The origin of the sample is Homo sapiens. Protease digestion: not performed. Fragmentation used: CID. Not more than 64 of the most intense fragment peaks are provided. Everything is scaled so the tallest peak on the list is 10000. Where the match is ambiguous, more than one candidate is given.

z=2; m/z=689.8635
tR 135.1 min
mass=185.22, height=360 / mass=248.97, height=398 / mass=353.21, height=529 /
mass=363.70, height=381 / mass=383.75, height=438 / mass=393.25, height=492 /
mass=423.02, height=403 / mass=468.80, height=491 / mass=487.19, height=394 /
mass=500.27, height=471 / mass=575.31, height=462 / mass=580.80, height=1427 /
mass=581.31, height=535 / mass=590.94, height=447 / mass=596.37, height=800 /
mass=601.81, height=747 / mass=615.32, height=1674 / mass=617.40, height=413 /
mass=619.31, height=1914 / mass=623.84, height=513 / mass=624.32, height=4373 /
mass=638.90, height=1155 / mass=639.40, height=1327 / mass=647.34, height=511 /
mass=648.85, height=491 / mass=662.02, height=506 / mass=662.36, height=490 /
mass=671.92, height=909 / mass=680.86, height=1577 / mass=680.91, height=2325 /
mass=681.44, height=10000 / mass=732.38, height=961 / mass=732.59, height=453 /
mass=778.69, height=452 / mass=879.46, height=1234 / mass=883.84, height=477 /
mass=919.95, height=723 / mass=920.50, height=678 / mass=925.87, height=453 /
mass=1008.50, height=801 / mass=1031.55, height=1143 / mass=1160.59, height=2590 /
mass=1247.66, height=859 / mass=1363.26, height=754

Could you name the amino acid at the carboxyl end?
L/I, leucine or isoleucine.

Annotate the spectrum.
619.31: y(5); 732.38: y(6); 879.46: y(7); 1008.50: y(8); 500.27: b(5); 647.34: b(6); 1031.55: b(9); 1160.59: b(10); 580.80: b(10)++; 624.32: b(11)++; 353.21: b(4)-H2O; 615.32: b(11)-H2O++; 680.86: p-H2O++

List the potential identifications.
SVALEFLDRESI, confident

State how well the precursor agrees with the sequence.
The calculated m/z is 689.8643, so the error is -1.1 ppm.